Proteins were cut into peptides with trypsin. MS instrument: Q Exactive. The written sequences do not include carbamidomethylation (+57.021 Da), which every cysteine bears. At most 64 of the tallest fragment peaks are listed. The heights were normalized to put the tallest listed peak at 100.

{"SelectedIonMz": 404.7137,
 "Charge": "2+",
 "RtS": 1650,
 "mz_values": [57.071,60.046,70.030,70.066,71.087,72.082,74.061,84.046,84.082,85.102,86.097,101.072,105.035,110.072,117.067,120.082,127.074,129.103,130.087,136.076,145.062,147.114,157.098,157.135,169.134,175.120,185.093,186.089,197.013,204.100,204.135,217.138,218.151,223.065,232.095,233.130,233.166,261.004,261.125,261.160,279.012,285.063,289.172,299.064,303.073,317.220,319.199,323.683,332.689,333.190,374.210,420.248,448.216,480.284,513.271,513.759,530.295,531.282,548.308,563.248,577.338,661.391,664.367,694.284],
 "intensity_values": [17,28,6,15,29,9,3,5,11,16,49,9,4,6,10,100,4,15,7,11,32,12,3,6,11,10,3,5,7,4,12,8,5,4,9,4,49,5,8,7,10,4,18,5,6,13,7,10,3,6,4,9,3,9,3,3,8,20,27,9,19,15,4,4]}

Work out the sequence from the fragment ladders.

Charge 2+ and m/z 404.7137 put the neutral mass of the precursor at 807.413 Da.

y-ion series, C-terminus onward, starting at 19.018 (water plus a proton):
y1 147.114: +128.096 = K
y2 204.135: +57.021 = G
y3 317.220: +113.085 = L/I
y4 480.284: +163.064 = Y
y5 577.338: +97.054 = P
y6 664.367: +87.029 = S
From: last y ion; to: whole peptide (MH+); difference: 144.05 = possibly G + S (order not shown)

The b ions, taken from the N-terminus, build up from a proton (1.007):
b2 145.062: +144.055 = possibly G + S (order not shown)
b3 232.095: +87.033 = S

So far the sequence reads [gap 144.055]SPYLGK, with masses in place of the unread parts. Read L as L or I.

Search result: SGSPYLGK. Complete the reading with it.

SG weighs 144.053, for the gap of 144.055.
The whole peptide comes to 807.413 Da, against 807.413 measured.

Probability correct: 99%
Fragment assignments: 60.05 (a1) | 70.07 (immonium P) | 84.08 (immonium K-NH3) | 86.10 (immonium L/I) | 117.07 (a2) | 129.10 (y1-H2O) | 130.09 (y1-NH3) | 136.08 (immonium Y) | 145.06 (b2) | 147.11 (y1) | 204.10 (a3) | 204.14 (y2) | 232.10 (b3) | 289.17 (y5^2+) | 317.22 (y3) | 323.68 (y6-H2O^2+) | 332.69 (y6^2+) | 374.21 (int(PYL)) | 480.28 (y4) | 577.34 (y5) | 664.37 (y6)
Likely also present: FLQTTAK, charge 2, m/z 404.73; its peaks: 218.15 (y2) | 261.16 (b2) | 319.20 (y3) | 420.25 (y4) | 548.31 (y5) | 661.39 (y6)